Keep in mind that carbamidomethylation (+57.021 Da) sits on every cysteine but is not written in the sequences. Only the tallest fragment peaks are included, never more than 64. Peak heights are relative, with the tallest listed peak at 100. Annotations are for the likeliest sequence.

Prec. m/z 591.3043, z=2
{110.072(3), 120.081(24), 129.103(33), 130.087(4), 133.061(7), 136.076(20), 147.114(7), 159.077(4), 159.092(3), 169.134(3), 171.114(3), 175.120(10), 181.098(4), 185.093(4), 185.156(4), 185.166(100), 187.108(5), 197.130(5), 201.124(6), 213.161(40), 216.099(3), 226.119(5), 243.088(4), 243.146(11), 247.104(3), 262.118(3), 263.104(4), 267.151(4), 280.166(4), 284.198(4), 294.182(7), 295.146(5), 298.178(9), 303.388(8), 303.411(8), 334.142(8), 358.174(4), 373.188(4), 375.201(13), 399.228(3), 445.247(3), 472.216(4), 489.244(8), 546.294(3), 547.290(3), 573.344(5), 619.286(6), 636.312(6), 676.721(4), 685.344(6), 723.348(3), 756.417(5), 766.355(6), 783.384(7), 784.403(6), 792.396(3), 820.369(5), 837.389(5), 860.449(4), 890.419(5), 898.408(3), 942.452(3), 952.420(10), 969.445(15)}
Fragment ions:
133.061: y1 +N
247.104: y2 +N
375.201: y3 +K
489.244: y4 +N
636.312: y5 +F
783.384: y6 +F
898.408: y7 +D
969.445: y8 +A
213.161: b2 +LV
284.198: b3 +A
399.228: b4 +D
546.294: b5 +F
358.174: y3-NH3
472.216: y4-NH3
619.286: y5-NH3
766.355: y6-NH3
952.420: y8-NH3
185.166: a2
171.114: int VA
243.146: int NK
262.118: int FN
263.104: int DF
267.151: int FF-CO
295.146: int FF
334.142: int ADF
120.081: immonium F
Peptide: LVADFFNKNN
Estimated probability: 99%
Modifications: none
Formula: C54H80N14O16
Error: +5.4 ppm
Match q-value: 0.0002
Precursor neutral mass: 1180.594 Da

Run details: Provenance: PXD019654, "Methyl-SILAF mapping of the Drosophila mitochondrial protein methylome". This sample is of Drosophila melanogaster origin. The enzyme used for digestion was trypsin. MS2 fragmentation method: HCD.